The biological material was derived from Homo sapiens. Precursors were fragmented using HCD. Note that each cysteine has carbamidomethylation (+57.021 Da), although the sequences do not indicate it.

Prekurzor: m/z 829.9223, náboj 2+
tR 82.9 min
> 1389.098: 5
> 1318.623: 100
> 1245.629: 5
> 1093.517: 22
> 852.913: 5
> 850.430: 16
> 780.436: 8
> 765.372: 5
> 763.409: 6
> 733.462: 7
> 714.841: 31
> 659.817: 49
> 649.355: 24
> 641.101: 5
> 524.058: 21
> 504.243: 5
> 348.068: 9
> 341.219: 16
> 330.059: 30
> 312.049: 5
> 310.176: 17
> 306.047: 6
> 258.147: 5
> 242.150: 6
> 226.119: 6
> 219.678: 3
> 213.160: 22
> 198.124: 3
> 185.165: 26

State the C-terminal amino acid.
Lysine, K.

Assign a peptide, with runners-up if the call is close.
VIQPQNESNPELYK (0.99)

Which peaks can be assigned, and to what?
310.176 -> y2, 649.355 -> y5, 850.430 -> y7, 1093.517 -> y9, 1318.623 -> y11, 659.817 -> y11²⁺, 213.160 -> b2, 341.219 -> b3, 714.841 -> y12-H2O²⁺, 185.165 -> a2, 198.124 -> int(QP-CO), 226.119 -> int(QP), 242.150 -> int(IQ)